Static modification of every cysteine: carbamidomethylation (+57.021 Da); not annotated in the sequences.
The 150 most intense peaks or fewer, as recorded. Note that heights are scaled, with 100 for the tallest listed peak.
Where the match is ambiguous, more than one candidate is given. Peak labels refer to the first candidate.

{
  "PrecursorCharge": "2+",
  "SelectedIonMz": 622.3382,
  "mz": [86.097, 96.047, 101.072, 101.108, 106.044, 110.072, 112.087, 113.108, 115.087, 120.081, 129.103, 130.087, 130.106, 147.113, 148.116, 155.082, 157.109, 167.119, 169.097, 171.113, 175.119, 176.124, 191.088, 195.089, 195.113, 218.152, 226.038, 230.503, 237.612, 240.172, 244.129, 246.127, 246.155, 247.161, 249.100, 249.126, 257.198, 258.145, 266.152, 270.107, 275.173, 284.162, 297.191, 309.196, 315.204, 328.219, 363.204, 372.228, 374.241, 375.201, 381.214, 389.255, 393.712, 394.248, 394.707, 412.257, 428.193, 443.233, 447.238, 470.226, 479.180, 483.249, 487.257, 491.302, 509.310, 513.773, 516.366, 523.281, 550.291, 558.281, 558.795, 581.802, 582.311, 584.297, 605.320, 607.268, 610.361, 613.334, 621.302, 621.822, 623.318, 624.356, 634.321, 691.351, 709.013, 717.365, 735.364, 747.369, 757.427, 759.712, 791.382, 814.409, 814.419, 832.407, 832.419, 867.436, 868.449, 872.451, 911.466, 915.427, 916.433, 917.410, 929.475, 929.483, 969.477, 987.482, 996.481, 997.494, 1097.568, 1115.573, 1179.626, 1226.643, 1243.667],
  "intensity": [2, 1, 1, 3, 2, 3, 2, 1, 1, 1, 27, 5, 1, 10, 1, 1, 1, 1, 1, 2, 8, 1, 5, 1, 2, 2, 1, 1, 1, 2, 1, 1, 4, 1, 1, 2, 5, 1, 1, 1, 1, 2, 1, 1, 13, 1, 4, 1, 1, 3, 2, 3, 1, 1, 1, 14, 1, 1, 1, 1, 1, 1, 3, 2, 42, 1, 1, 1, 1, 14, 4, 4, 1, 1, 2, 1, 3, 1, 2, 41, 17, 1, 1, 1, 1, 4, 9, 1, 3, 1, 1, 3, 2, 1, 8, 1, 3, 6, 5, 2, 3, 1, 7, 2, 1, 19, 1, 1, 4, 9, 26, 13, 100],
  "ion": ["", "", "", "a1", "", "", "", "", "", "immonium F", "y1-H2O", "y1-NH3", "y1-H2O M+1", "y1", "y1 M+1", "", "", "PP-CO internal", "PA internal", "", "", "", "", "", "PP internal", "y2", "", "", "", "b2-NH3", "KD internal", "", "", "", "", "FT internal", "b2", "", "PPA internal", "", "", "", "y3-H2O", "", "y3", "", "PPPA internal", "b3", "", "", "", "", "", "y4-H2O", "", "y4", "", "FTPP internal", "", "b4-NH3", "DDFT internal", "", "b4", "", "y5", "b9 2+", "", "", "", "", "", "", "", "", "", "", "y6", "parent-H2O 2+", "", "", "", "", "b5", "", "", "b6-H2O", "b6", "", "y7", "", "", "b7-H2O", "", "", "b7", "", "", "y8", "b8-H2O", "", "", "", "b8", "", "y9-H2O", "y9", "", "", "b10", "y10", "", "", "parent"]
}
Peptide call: KKDDFTPPPAK, probability 0.99
Formula: C57H90N14O17
Calculated monoisotopic mass: 1242.6608 Da
Explained intensity: 61%
Cleavages seen: 10 of 10
Source protein: Cell division protein CrgA (crgA, A0ABY3Z290)
Residues: 8-18
Organism: Streptomyces rimosus

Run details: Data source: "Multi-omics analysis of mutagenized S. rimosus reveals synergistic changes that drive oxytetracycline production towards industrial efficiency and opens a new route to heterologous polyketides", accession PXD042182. Material from Streptomyces rimosus subsp. rimosus was analysed. Recorded for this sample: material: cells. The digestion used trypsin. The data come from Q Exactive HF. These are deconvoluted peaks, so an ion of higher charge, the precursor included, can appear at its 1+ m/z.